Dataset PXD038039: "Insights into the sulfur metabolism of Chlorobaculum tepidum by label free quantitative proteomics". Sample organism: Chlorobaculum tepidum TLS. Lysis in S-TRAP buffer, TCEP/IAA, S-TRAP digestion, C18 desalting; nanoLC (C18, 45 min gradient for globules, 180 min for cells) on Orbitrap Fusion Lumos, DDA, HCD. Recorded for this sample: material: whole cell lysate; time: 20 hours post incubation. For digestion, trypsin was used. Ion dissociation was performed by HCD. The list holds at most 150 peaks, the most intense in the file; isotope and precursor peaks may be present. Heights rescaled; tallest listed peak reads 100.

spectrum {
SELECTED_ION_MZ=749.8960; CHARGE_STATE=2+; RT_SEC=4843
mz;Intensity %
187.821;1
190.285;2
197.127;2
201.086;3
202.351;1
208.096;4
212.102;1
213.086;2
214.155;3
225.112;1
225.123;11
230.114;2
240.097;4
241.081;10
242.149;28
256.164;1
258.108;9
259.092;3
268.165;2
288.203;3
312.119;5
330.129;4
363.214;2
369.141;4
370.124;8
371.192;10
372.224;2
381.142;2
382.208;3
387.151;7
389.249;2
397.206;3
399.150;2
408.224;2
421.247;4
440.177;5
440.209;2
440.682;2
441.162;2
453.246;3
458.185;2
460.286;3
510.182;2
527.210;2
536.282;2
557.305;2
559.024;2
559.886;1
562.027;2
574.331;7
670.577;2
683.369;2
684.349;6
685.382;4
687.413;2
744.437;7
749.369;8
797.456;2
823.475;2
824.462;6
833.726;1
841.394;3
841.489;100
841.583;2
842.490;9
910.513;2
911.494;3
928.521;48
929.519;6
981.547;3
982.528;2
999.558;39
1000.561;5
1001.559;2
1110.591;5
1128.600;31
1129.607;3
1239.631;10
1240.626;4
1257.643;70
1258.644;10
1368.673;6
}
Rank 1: IQEEASPGLNATIR (prob. 99%)
Calculated monoisotopic mass: 1497.7787 Da
Mass error: -0.8 ppm
Intensity explained: 87%
Backbone bonds with an ion: 11 of 13
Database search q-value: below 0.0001
Source protein: CRISPR-associated protein, CT1133 family (CT1133, Q8KDC1)
Residues: 498-511
Observed mass: 1497.777 Da
Residues the ladder does not order: I1-Q2, I13-R14
Interpreted peaks: 288.203 y(2); 389.249 y(3); 460.286 y(4); 574.331 y(5); 687.413 y(6); 744.437 y(7); 841.489 y(8); 421.247 y(8)^2; 928.521 y(9); 999.558 y(10); 1128.600 y(11); 1257.643 y(12); 242.149 b(2); 371.192 b(3); 372.224 y(3)-NH3; 557.305 y(5)-NH3; 823.475 y(8)-H2O; 824.462 y(8)-NH3; 910.513 y(9)-H2O; 911.494 y(9)-NH3; 981.547 y(10)-H2O; 982.528 y(10)-NH3; 1110.591 y(11)-H2O; 1239.631 y(12)-H2O; 1368.673 y(13)-NH3; 684.349 y(13)-H2O^2; 225.123 b(2)-NH3; 214.155 a(2); 201.086 internal EA; 230.114 internal QE-CO; 240.097 internal QE-H2O; 241.081 internal EE-H2O; 258.108 internal QE; 259.092 internal EE; 268.165 internal PGL; 312.119 internal EEA-H2O; 330.129 internal EEA; 369.141 internal QEE-H2O; 382.208 internal PGLN; 387.151 internal QEE; 453.246 internal PGLNA; 458.185 internal QEEA; 842.490 y(8) isotope; 929.519 y(9) isotope; 1000.561 y(10) isotope; 1001.559 y(10) 2nd isotope; 1129.607 y(11) isotope; 1240.626 y(12)-H2O isotope; 1258.644 y(12) isotope